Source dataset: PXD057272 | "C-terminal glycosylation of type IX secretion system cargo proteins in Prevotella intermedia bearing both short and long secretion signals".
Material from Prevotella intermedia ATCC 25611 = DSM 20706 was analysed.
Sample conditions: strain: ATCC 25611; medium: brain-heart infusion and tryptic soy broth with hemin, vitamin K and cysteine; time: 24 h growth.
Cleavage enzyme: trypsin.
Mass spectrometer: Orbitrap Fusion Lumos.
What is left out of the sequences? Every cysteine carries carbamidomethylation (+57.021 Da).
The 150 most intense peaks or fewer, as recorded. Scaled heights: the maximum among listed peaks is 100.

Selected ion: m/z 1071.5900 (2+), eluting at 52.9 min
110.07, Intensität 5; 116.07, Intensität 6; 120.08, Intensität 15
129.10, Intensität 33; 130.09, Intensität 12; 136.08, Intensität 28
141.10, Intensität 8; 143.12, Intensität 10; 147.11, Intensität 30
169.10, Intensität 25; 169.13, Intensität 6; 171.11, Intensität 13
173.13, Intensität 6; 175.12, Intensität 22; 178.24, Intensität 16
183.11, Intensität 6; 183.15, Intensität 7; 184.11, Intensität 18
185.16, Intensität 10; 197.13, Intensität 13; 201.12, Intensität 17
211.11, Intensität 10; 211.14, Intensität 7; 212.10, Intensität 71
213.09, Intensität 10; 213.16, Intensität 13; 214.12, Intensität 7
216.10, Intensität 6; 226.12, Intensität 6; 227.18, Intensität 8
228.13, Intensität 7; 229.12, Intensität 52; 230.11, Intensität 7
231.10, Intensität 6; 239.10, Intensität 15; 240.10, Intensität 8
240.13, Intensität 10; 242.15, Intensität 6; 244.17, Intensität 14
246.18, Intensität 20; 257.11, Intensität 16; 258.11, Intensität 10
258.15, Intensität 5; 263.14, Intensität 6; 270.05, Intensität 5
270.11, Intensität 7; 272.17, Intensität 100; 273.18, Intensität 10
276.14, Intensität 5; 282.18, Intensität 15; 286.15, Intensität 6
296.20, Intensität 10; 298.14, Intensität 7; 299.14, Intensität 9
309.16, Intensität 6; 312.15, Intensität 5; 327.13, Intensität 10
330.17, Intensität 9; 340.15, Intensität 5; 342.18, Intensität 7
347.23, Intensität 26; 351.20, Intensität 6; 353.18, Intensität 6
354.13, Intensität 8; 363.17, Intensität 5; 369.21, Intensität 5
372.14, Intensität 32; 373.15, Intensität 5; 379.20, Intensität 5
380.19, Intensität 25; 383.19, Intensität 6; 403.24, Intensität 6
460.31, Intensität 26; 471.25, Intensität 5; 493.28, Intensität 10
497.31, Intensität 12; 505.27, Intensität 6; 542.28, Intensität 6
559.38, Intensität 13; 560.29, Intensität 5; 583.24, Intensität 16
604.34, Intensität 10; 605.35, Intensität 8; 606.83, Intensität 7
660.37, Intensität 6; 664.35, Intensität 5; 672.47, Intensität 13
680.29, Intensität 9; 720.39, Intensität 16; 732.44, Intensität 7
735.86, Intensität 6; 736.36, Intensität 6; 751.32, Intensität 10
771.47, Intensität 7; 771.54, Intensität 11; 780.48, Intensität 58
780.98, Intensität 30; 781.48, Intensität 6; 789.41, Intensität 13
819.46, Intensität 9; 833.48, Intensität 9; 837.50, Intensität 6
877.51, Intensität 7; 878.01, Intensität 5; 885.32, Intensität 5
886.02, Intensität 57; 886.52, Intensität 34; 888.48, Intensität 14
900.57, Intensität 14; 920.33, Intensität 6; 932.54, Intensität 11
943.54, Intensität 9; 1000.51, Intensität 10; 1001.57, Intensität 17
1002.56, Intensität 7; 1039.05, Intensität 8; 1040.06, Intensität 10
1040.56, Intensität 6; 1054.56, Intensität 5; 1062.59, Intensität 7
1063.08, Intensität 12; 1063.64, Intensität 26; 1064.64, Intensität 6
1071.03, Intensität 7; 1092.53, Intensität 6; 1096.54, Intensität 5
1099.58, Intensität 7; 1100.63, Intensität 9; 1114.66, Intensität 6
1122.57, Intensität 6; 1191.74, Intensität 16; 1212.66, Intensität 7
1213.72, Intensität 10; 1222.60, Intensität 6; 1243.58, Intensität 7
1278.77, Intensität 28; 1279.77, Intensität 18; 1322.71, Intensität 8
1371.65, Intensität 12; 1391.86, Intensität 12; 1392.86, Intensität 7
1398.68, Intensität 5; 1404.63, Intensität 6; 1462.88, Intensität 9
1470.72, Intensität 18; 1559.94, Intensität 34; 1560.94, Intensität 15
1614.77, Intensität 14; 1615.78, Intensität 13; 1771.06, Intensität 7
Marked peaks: y1-18 129.10 | y1-17 130.09 | imm(Y) 136.08 | internal-PA-28 141.10 | y1 147.11 | internal-PA 169.10 | internal-LS-28 173.13 | internal-LS-18 183.11 | internal-PN-28 184.11 | internal-VL-28 185.16 | internal-LS 201.12 | internal-PN 212.10 | internal-DP 213.09 | internal-VL 213.16 | a2 229.12 | b2-18 239.10 | y2 246.18 | b2 257.11 | internal-PAL 282.18 | internal-PNP 309.16 | internal-VDP 312.15 | internal-DPN 327.13 | y3 347.23 | b3-18 354.13 | internal-PALS 369.21 | b3 372.14 | b3 M+1 373.15 | internal-SKY 379.20 | internal-PNPA 380.19 | y4 460.31 | internal-PNPAL 493.28 | internal-PALSK 497.31 | internal-YEVL 505.27 | y5 559.38 | b5 583.24 | internal-PALSKY 660.37 | y6 672.47 | b6 680.29 | b13^2 735.86 | b13^2 M+1 736.36 | b7 751.32 | y14-18^2 771.47 | y7 771.54 | y14^2 780.48 | y14^2 M+1 780.98 | y14^2 M+2 781.48 | y15^2 837.50 | y16-17^2 877.51 | y16-17^2 M+1 878.01 | y16^2 886.02 | y16^2 M+1 886.52 | y8 900.57 | y17^2 943.54 | precursor-18^2 1062.59 | precursor-17^2 1063.08 | y9 1063.64 | y9 M+1 1064.64 | y10 1191.74 | y11 1278.77 | y11 M+1 1279.77 | b12 1371.65 | y12 1391.86 | y12 M+1 1392.86 | y13 1462.88 | b13 1470.72 | y14 1559.94 | y14 M+1 1560.94
What it could be:
1. (+42.01)-DVDPNPALSKYEVLVLTVK (0.85)
2. something else (0.15)
Precursor mass error: +1.6 ppm; Explained intensity: 59%; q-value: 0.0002; Neutral mass: 2141.165 Da; Residues whose order the peaks leave open: D1-V2